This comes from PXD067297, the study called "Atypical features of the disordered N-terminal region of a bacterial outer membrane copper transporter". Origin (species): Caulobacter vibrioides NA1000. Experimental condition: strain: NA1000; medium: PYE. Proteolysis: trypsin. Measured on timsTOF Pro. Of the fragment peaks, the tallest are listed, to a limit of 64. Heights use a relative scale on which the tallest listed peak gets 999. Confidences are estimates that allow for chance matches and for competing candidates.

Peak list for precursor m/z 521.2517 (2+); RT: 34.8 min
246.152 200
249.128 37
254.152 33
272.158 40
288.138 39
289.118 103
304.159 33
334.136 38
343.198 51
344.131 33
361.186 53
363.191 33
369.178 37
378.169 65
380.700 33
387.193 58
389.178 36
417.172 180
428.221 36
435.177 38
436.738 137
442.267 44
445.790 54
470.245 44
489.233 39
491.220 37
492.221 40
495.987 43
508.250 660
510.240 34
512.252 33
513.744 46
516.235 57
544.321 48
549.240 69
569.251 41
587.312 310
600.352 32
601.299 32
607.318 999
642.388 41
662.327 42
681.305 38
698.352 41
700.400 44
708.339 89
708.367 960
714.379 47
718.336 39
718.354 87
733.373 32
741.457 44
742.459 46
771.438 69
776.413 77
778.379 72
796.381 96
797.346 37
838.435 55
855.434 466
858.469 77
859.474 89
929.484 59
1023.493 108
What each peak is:
* 246.152 = y2
* 304.159 = y5++
* 334.136 = b3
* 361.186 = y3
* 417.172 = b4-H2O
* 428.221 = y7++
* 491.220 = y4-NH3
* 508.250 = y4
* 512.252 = precursor-H2O++
* 516.235 = b5-H2O
* 607.318 = y5
* 708.367 = y6
* 855.434 = y7
Rank 1: GEFTVFDAR (0.99)
Chemical formula: C47H68N12O15
Calculated monoisotopic mass: 1040.4927 Da
Mass error: -3.7 ppm
Intensity explained: 56%
Taxon: Caulobacter vibrioides
Observed mass: 1040.489 Da
Residues the ladder does not order: G1-E2, A8-R9
Probably co-isolated: ALSALPDLSR (2+), giving b3 272.158, b4 343.198, y5 587.312, y6 700.400, y7 771.438, y8 858.469